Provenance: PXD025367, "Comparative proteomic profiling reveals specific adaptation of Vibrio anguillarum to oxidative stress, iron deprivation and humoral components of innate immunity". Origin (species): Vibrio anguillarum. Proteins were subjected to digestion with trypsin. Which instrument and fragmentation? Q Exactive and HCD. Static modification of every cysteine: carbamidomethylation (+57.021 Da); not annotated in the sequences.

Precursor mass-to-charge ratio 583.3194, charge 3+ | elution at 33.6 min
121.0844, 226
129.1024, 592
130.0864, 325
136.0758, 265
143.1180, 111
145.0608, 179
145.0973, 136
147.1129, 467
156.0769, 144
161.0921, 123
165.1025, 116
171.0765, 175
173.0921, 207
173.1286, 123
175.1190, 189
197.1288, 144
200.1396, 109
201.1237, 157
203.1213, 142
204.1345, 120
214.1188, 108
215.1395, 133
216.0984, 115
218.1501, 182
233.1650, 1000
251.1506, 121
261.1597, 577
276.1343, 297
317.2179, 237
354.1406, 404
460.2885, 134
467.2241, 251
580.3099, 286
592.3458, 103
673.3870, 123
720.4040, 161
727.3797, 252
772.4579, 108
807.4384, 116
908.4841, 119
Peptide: TDHILFITSGAFQVAK (almost certain)
Modified residues: none; Chemical formula: C81H126N20O23; Mass error: +3.4 ppm; Share of listed intensity explained: 47%; Cleavages seen: 11 of 15; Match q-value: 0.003; Taxon: Vibrio anguillarum
Fragment matches:
| m/z | ion |
|---|---|
| 129.1024 | y1-18 |
| 130.0864 | y1-17 |
| 147.1129 | y1 |
| 200.1396 | y2-18 |
| 201.1237 | y2-17 |
| 216.0984 | internal-SGA |
| 218.1501 | y2 |
| 276.1343 | internal-GAF |
| 317.2179 | y3 |
| 354.1406 | b3 |
| 467.2241 | b4 |
| 580.3099 | b5 |
| 592.3458 | y5 |
| 720.4040 | y7 |
| 727.3797 | b6 |
| 807.4384 | y8 |
| 908.4841 | y9 |